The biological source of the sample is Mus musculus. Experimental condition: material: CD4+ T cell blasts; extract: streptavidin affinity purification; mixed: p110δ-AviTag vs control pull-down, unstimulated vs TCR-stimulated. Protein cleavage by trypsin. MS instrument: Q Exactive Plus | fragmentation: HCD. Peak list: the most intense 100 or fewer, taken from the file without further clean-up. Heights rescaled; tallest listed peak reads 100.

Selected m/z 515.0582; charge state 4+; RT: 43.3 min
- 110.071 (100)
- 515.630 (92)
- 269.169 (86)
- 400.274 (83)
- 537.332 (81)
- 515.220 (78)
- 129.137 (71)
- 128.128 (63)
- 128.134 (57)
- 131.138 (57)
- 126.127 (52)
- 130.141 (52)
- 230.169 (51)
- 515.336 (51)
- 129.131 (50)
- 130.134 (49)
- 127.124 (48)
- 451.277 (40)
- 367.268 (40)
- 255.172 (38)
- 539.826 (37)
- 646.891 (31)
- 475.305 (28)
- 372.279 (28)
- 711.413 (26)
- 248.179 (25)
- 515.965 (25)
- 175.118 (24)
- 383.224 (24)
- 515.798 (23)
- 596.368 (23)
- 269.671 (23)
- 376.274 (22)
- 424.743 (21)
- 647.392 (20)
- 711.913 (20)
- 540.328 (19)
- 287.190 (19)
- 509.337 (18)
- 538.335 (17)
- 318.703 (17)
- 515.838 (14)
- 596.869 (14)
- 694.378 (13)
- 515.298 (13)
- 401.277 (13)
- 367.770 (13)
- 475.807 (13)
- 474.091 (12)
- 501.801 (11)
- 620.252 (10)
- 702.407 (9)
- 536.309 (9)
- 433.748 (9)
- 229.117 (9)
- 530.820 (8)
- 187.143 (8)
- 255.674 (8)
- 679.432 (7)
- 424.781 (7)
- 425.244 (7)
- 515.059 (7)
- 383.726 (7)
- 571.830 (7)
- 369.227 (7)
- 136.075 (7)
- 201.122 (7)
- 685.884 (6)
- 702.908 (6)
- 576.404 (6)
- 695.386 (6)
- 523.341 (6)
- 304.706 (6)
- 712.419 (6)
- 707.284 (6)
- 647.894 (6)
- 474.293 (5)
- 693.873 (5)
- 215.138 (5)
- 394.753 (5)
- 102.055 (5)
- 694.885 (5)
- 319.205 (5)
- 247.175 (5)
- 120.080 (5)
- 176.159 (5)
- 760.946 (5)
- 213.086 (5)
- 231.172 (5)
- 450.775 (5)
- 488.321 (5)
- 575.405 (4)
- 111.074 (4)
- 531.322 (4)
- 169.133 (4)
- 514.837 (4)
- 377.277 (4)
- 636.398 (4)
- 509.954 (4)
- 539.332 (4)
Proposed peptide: [TMT6plex]-GIHVETLETDK[TMT6plex]K[TMT6plex], probability 99%
Chemical formula: C83[13C]12H160N19[15N]3O27 | Calculated mass: 2056.2137 Da | Error: -4.9 ppm | Matched intensity: 71% | Backbone bonds with an ion: 11 of 11 | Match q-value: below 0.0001 | Protein match: Poly(A)-specific ribonuclease PARN (Parn, Q8VDG3) | Protein positions: 217-228 | Observed mass: 2056.204 Da | Order taken from the database: none
Ions assigned:
  376.27 y1
  367.27 y2^2
  424.78 y3^2
  475.31 y4^2
  539.83 y5^2
  596.37 y6^2
  646.89 y7^2
  711.41 y8^2
  760.95 y9^2
  287.19 b1
  400.27 b2
  537.33 b3
  269.17 b3^2
  636.40 b4
  318.70 b4^2
  383.22 b5^2
  433.75 b6^2
  530.82 y5-H2O^2
  702.41 y8-H2O^2
  424.74 b6-H2O^2
  372.28 a2
  509.34 a3
  515.06 precursor^4
  187.14 int. TL-CO
  201.12 int. VE-CO
  215.14 int. TL
  229.12 int. VE
  102.06 imm(E)
  110.07 imm(H)
  230.17 intact tag
  126.13 reporter ion
  127.12 reporter ion
  128.13 reporter ion
  128.13 reporter ion
  129.13 reporter ion
  129.14 reporter ion
  130.13 reporter ion
  130.14 reporter ion
  131.14 reporter ion
  111.07 imm(H)+i
  231.17 intact tag+i
  269.67 b3^2+i
  319.21 b4^2+i
  367.77 y2^2+i
  377.28 y1+i
  383.73 b5^2+i
  401.28 b2+i
  425.24 b6-H2O^2+i
  475.81 y4^2+i
  531.32 y5-H2O^2+i
  538.34 b3+i
  540.33 y5^2+i
  596.87 y6^2+i
  647.39 y7^2+i
  647.89 y7^2+2i
  702.91 y8-H2O^2+i
  711.91 y8^2+i
  712.42 y8^2+2i